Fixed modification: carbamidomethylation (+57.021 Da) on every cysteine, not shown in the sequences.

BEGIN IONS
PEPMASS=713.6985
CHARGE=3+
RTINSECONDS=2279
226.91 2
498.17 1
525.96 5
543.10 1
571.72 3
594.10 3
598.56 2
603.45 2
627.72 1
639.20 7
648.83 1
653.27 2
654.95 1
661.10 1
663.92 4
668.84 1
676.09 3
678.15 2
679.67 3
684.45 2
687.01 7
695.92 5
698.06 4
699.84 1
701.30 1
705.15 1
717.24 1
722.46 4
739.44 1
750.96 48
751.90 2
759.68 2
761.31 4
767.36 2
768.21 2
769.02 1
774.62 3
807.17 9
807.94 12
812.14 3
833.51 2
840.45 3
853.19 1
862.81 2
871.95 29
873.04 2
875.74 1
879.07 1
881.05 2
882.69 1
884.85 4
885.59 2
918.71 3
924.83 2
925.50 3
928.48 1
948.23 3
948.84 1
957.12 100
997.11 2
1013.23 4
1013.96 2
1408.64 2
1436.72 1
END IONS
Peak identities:
603.45 → y5
687.01 → y11²⁺
722.46 → y12²⁺ +A
750.96 → y13²⁺ +G
807.17 → y14²⁺ +L
871.95 → y15²⁺ +E
957.12 → y17²⁺ +GL
676.09 → y18³⁺ +I
767.36 → b8
695.92 → b13-H2O²⁺
925.50 → b17-H2O²⁺
Putative peptide: IIGLELGADDYM[Oxidation]TKPFSPR
Assignment confidence: firm
Modified residues: oxidation on M12 | Molecular formula: C96H151N23O30S | Monoisotopic mass: 2138.0718 Da | Error: +0.9 ppm | Matched intensity: 63% | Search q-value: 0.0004 | Protein: Two-component system alkaline phosphatase synthesis response regulator PhoP (C8U37_106155, A0A2T5IMG0) | Protein positions: 89-107 | Species: Trichococcus patagoniensis

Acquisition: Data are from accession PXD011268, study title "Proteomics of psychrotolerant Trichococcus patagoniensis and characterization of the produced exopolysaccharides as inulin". Taxonomy: Trichococcus patagoniensis. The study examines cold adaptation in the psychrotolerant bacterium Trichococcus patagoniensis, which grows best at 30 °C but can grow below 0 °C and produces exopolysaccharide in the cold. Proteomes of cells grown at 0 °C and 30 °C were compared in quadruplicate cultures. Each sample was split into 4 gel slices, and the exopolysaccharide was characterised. Sample details: strain: DSM 18806T; material: cells; treatment: growth at 30 °C; extract: French press lysate, in-gel tryptic digest; fraction: gel slice c. Peptides were produced with trypsin as the protease. Acquired on LTQ Orbitrap with CID. Fragments were measured at unit resolution, so match them within 0.5 m/z.